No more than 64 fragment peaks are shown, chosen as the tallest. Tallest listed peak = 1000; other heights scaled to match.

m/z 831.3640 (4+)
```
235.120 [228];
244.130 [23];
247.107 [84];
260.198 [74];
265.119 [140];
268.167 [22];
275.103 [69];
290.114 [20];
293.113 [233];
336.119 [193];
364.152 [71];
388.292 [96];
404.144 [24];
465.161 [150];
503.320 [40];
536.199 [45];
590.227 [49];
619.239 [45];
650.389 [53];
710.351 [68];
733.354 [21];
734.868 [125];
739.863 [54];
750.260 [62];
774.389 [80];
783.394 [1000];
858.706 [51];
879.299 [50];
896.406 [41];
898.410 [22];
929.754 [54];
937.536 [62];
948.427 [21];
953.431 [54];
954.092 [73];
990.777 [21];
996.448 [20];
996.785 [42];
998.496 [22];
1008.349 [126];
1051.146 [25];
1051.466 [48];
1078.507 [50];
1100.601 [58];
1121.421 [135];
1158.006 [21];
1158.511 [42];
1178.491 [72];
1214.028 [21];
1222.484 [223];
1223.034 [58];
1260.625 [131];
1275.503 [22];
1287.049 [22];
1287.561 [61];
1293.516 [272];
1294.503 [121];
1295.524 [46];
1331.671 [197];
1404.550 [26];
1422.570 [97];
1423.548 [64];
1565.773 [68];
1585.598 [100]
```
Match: [Carbamyl]-EYEATLEEC[Carbamidomethyl]C[Carbamidomethyl]AKDDPHAC[Carbamidomethyl]YSTVFDKLK 0.85
Molecular formula: C141H212N36O51S3
Error: +0.1 ppm
Bonds covered: 15 of 26
Neutral mass: 3321.427 Da
Order taken from the database: E1-Y2, T5-L6, C9-D14, S20-V22, L26-K27
Explained peaks: {"y(13)++": 783.394, "YE internal": 293.113, "PH internal": 235.120, "y(11)": 1331.671, "b(2)": 336.119, "b(3)": 465.161, "YE-CO internal": 265.119, "y(10)": 1260.625, "y(12)++": 734.868, "y(3)": 388.292, "y(13)-H2O++": 774.389, "y(2)": 260.198, "YEA internal": 364.152, "YE-H2O internal": 275.103, "y(13)": 1565.773, "y(8)": 937.536, "y(21)++ 13C": 1287.561, "y(9)": 1100.601, "y(24)+++": 953.431, "y(23)+++": 929.754, "y(5)": 650.389, "b(5)-H2O": 619.239, "b(4)": 536.199, "y(19)++ 13C": 1158.511, "y(25)+++ 13C": 996.785, "y(4)": 503.320, "KD internal": 244.130, "y(21)++": 1287.049, "y(19)++": 1158.006, "y(20)-NH3++": 1214.028, "y(25)+++": 996.448}

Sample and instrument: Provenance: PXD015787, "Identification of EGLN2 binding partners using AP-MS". The sample comes from Homo sapiens. Experimental condition: material: cell lysate GST pull-down; extract: GST affinity purification, tryptic peptides. The protein sample was treated with trypsin for digestion. The mass spectrometer used was Q Exactive, with HCD as the fragmentation method.